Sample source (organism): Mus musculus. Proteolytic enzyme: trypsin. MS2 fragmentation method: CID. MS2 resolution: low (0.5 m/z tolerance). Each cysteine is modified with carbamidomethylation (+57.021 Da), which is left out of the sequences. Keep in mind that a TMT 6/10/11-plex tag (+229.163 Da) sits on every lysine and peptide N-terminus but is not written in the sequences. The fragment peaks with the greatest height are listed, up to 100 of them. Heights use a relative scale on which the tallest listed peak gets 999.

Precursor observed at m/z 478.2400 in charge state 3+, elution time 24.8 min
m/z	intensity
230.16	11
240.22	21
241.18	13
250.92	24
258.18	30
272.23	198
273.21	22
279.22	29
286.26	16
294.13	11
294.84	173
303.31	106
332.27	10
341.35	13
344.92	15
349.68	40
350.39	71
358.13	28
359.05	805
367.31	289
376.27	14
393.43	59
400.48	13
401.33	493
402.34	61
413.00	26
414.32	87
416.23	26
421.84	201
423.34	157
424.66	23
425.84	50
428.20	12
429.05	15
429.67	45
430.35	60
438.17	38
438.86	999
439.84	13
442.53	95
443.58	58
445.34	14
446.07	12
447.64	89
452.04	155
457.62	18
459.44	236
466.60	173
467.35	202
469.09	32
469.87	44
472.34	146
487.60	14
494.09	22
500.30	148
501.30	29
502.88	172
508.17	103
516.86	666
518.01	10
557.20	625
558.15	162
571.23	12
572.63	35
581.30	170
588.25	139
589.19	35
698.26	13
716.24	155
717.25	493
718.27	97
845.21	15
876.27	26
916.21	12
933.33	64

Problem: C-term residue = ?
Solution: Arginine (R).

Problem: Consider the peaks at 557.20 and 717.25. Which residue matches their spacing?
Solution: For a gap of 160.05, the match is cysteine (C) with carbamidomethylation, with residue mass 160.03.

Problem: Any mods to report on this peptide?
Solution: No reportable modification.

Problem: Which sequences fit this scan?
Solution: TQEQCGVEPR
Certainty: very high
Runners-up: none found

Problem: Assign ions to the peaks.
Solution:
  272.23 y2+
  279.22 y5++
  294.84 b3++
  303.31 a1+
  359.05 y6++
  401.33 y3+
  402.34 y3+ isotope
  414.32 y7-H2O++
  423.34 y7++
  438.86 b5++
  459.44 b2+
  467.35 b6++
  472.34 parent-H2O+++
  500.30 y4+
  501.30 y4+ isotope
  516.86 b7++
  557.20 y5+
  558.15 y5+ isotope
  581.30 b8++
  588.25 b3+
  589.19 b3+ isotope
  716.24 b4+
  717.25 y6+
  718.27 y6+ isotope
  876.27 b5+
  933.33 b6+